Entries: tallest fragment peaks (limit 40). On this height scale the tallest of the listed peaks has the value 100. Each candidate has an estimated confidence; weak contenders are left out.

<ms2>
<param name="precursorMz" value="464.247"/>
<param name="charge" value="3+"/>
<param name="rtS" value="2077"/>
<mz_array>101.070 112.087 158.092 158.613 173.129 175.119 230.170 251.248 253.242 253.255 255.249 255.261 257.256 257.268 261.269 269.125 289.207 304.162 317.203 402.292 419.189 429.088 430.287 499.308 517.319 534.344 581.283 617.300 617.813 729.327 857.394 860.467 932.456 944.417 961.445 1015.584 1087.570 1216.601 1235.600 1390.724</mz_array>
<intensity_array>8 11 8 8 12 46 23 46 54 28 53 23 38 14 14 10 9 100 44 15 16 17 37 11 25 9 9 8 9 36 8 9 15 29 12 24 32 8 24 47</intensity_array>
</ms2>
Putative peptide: [TMT6plex]-SLSQGNRDER
ID confidence: 0.99
Formula: C52[13C]4H96N19[15N]O21
Theoretical neutral mass: 1389.7163 Da
Explained intensity: 54%
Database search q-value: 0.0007
Organism: Cyprinodon variegatus
Peptide ends: one end was not made by the enzyme
Ion assignments: immonium Q (101.070); immonium R-NH3 (112.087); y(1)-NH3 (158.092); y(1) (175.119); intact tag (230.170); a(1) (289.207); y(2) (304.162); b(1) (317.203); a(2) (402.292); y(3) (419.189); b(2) (430.287); b(3)-H2O (499.308); b(3) (517.319); y(6)-NH3 (729.327); y(7)-NH3 (857.394); y(8)-NH3 (944.417); y(8) (961.445); b(8) (1087.570); precursor (1390.724)

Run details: The sample material stems from Cyprinodon variegatus. Experimental condition: run type: fraction series; material: liver; sex: male; TMT mix: 5 ethinyl estradiol 100 ng/L pools and 5 solvent control (DMSO) pools; time: 7 days exposure. Protein cleavage by trypsin. The instrument used was LTQ Orbitrap Elite.